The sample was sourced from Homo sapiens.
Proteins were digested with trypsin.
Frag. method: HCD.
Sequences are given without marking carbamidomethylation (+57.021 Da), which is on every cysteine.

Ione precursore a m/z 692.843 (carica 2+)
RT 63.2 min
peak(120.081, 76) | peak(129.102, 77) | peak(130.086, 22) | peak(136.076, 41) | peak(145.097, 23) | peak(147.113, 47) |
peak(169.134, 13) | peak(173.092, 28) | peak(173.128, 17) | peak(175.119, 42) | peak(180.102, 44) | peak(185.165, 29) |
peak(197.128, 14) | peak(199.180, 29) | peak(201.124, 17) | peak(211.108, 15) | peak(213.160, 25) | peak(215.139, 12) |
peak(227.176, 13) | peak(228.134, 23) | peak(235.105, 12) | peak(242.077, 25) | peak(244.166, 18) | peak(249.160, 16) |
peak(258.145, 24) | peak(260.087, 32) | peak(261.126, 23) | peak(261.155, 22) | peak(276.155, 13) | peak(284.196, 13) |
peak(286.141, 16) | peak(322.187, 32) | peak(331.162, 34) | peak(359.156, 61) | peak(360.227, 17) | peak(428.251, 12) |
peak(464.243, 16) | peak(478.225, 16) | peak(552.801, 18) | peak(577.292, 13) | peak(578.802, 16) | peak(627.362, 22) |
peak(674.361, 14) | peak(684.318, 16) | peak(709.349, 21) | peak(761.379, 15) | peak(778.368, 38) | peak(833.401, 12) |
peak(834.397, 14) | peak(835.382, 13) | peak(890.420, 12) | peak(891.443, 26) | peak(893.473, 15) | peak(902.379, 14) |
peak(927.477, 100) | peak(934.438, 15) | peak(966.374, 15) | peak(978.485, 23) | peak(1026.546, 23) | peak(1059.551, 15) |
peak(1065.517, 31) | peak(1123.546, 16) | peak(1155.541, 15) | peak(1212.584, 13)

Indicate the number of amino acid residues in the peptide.
Peptide length = 13 residues.

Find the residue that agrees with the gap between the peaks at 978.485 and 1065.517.
Measured gap 87.032 versus residue mass 87.032: a match to serine (S).

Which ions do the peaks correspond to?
[(120.081, "imm. F"), (145.097, "a2"), (173.092, "b2"), (175.119, "y1"), (478.225, "y4"), (577.292, "y5"), (778.368, "y7"), (890.420, "b9-17"), (978.485, "y9"), (1065.517, "y10"), (1212.584, "y11")]

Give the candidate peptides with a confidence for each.
TAFSSLSNVSSER, almost certain, 99%

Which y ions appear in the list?
y1, y4, y5, y7, y9, y10 and y11.

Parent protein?
Dystonin (DST, Q03001), residues 3484 to 3496.